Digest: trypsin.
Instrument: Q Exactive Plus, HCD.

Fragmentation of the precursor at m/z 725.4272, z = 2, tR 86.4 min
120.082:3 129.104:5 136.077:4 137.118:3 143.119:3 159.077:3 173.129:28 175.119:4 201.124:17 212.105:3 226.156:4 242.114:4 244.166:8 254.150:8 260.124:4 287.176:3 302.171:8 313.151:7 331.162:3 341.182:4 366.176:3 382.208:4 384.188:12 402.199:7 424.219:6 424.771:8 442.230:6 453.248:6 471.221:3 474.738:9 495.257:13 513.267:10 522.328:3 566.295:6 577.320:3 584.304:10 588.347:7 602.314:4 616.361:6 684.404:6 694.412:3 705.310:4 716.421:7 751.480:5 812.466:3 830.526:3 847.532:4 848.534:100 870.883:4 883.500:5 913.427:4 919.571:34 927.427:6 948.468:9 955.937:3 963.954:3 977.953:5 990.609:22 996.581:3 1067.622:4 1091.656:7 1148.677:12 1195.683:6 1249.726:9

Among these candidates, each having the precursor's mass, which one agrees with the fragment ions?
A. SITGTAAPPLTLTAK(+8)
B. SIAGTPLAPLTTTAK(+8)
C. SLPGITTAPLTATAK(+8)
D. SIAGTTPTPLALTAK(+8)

A, peptide SITGTAAPPLTLTAK(+8).

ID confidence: almost certain, 99%
Ions assigned:
751.480 → y7
848.534 → y8
424.771 → y8(2+)
919.571 → y9
990.609 → y10
1091.656 → y11
1148.677 → y12
1249.726 → y13
201.124 → b2
302.171 → b3
602.314 → b7
137.118 → y1-H2O
830.526 → y8-H2O
616.361 → y13-H2O(2+)
341.182 → b4-H2O
442.230 → b5-H2O
513.267 → b6-H2O
584.304 → b7-H2O
173.129 → a2
716.421 → precursor-H2O(2+)
159.077 → internal TG
242.114 → internal TGT-H2O
260.124 → internal TGT
331.162 → internal TGTA
522.328 → internal PPLTL